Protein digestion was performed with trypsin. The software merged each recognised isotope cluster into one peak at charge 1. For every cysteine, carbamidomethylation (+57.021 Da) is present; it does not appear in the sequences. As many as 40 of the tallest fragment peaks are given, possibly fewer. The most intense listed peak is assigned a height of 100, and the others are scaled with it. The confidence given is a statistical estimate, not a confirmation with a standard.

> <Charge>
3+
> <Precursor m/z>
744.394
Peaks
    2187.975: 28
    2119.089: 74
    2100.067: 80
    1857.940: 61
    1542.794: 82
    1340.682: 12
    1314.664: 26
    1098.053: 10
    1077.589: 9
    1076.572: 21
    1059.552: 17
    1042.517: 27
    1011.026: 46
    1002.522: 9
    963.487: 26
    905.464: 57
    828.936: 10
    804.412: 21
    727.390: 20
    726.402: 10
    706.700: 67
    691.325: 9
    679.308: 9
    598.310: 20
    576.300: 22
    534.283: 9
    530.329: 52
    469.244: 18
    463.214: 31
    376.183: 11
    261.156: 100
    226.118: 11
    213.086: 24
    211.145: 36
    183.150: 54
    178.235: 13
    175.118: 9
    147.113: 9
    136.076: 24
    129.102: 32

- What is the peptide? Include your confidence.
  IPPDINQLANLHTLDISN[Deamidated]NK
Match confidence: 95%
Other contenders: none found

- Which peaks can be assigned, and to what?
  m/z 147.113: y1
m/z 261.156: y2
m/z 376.183: y3
m/z 463.214: y4
m/z 576.300: y5
m/z 691.325: y6
m/z 804.412: y7
m/z 905.464: y8
m/z 1042.517: y9
m/z 1340.682: y12
m/z 727.390: y13 2+
m/z 1011.026: y18 2+
m/z 1059.552: y19 2+
m/z 706.700: y19 3+
m/z 211.145: b2
m/z 1076.572: b10
m/z 129.102: y1-H2O
m/z 2100.067: y19-H2O
m/z 183.150: a2
m/z 213.086: PD internal